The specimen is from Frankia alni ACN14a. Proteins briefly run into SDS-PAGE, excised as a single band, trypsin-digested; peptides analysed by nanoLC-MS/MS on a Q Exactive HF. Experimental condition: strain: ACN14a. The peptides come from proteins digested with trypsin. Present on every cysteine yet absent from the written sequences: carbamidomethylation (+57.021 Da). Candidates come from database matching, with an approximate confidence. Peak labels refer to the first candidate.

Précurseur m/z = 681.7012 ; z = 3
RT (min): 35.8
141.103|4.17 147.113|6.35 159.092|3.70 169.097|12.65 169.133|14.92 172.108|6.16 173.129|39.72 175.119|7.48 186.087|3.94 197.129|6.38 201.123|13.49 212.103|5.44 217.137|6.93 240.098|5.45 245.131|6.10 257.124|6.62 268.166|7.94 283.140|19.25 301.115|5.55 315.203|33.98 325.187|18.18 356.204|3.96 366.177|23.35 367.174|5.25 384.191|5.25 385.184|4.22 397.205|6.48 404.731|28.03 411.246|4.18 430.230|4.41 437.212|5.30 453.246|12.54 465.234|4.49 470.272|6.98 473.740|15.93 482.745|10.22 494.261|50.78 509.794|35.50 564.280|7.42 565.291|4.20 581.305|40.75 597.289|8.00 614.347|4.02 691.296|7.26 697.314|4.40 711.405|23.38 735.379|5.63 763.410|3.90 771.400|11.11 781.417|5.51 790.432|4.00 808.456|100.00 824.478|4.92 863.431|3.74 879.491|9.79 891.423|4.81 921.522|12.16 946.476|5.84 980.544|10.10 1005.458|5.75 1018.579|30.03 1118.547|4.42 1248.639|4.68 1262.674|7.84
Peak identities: 147.113 y1, 315.203 y3, 430.230 y4, 614.347 y6, 711.405 y7, 356.204 y7(2+), 808.456 y8, 404.731 y8(2+), 879.491 y9, 980.544 y10, 1262.674 y13, 201.123 b2, 781.417 b7, 763.410 b7-H2O, 173.129 a2, 283.140 int QPG, 325.187 int PVQ, 384.191 int PGQT, 385.184 int QQQ, 397.205 int PALD, 453.246 int PVQQ, 494.261 int PPALD, 581.305 int PVQQQ
ID: TVPVQQQPGQTAPPALDPAK - very high
Mods: none
Formula: C90H147N25O29
Theoretical neutral mass: 2042.0797 Da
Precursor error: +1.0 ppm
Share of listed intensity explained: 57%
Cleavages seen: 10 of 19
Protein match: Uncharacterized protein (FRAAL6236, Q0RCG5)
Protein positions: 43-62
Protein's organism: Frankia alni
Observed mass: 2042.082 Da
Likely co-fragmented peptide: AGGDEPAVVDDPPNTVVHVR [z=3] - 175.119 y1, 186.087 b3, 301.115 b4, 411.246 y3, 697.314 b8, 824.478 y7, 921.522 y8, 1018.579 y9, 1248.639 y11